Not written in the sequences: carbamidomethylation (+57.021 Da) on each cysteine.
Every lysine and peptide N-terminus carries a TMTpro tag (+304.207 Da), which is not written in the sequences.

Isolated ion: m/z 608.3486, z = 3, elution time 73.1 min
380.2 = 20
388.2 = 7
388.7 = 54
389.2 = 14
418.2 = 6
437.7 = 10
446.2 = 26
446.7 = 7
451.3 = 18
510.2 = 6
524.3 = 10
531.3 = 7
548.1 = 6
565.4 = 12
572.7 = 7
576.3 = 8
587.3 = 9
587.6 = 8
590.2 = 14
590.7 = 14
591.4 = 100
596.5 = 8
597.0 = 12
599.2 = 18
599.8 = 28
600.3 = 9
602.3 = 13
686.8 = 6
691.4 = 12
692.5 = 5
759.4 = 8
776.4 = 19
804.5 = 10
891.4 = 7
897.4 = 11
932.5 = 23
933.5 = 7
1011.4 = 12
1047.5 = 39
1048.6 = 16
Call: LLCLQDPNNK - firm
Formula: C67[13C]14H137N17[15N]4O23S
Monoisotopic mass: 1822.0268 Da
Precursor error: -1.6 ppm
Share of listed intensity explained: 50%
Bond coverage: 9 of 9
Protein match: Lysine-specific demethylase 3A (KDM3A, Q9Y4C1)
Protein's organism: Homo sapiens
Observed mass: 1822.024 Da
Order not fixed by the main ion series: none
Assigned peaks: y4(2+) 388.7 | b6 1047.5 | y5(2+) 446.2 | b5 932.5 | y4 776.4 | y1 451.3 | b6+i 1048.6 | parent-18(3+) 602.3 | b3 691.4 | y2 565.4 | b6(2+) 524.3 | b4 804.5 | y4-17 759.4 | b5+i 933.5 | b7(2+) 572.7 | y5 891.4 | b2 531.3 | y6(2+) 510.2 | b9(2+) 686.8 | b1 418.2 | b3+i 692.5

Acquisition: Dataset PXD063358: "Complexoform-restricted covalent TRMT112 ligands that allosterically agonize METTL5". Sample organism: Homo sapiens. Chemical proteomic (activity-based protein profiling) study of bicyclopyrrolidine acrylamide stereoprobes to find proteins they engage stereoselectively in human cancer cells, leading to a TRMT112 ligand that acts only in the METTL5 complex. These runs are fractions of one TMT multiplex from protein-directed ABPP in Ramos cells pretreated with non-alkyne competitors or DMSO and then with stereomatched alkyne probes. Recorded for this sample: strain: Ramos; material: cells; extract: streptavidin enrichment of probe-labelled proteins (protein-directed ABPP); method: TMT multiplex, MS3, Orbitrap; multiplexed conditions: DMSO or competitors FWG-1A, FWG-1B, FWG-2A, FWG-2B (50 µM, 3 h) followed by alkyne probes FWG-3A, FWG-3B, FWG-4A, FWG-4B (10 µM, 1 h); fraction: 09. Protease: trypsin. Ion dissociation was performed by CID. MS2 resolution: low (0.5 m/z tolerance).